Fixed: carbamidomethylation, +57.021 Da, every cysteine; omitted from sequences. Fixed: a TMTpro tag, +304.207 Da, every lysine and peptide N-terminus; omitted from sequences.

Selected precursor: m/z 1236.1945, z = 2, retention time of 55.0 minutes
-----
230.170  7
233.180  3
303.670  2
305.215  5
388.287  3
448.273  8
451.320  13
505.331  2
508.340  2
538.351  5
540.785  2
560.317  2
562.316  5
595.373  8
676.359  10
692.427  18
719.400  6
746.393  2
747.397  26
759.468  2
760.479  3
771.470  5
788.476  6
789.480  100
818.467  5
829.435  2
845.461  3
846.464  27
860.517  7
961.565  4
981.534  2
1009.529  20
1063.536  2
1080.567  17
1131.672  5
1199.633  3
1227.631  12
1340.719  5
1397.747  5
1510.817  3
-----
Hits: {"E[Methyl]NNAVYAFLGLTAPPGSK": 0.90}
Modified residues: methylation on E1 | Molecular formula: C101[13C]14H181N23[15N]4O32 | Theoretical neutral mass: 2470.3717 Da | Matched intensity: 89% | Backbone bonds with an ion: 17 of 17 | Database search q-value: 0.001 | Protein's organism: Homo sapiens | Stretches of unproven order: none
Ions assigned: 789.480 -> y5, 846.464 -> b5, 747.397 -> b4, 1009.529 -> b6, 692.427 -> y4, 1080.567 -> b7, 451.320 -> y1, 1227.631 -> b8, 676.359 -> b3, 595.373 -> y3, 448.273 -> b1, 860.517 -> y6, 719.400 -> a4, 305.215 -> intact tag, 818.467 -> a5, 1340.719 -> b9, 538.351 -> y2, 1131.672 -> y9, 771.470 -> y5-H2O, 1397.747 -> b10, 562.316 -> b2, 961.565 -> y7, 1510.817 -> b11, 1199.633 -> a8, 829.435 -> b5-NH3, 981.534 -> a6, 1063.536 -> b7-NH3

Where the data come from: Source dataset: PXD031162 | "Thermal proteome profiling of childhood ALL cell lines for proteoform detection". Taxon: Homo sapiens. The sample: material: cells; health: childhood B cell precursor acute lymphoblastic leukemia; extract: soluble protein after heat treatment; fraction: 56. The digesting enzyme was trypsin. The mass spectrometer used was Q Exactive HF, with HCD as the fragmentation method.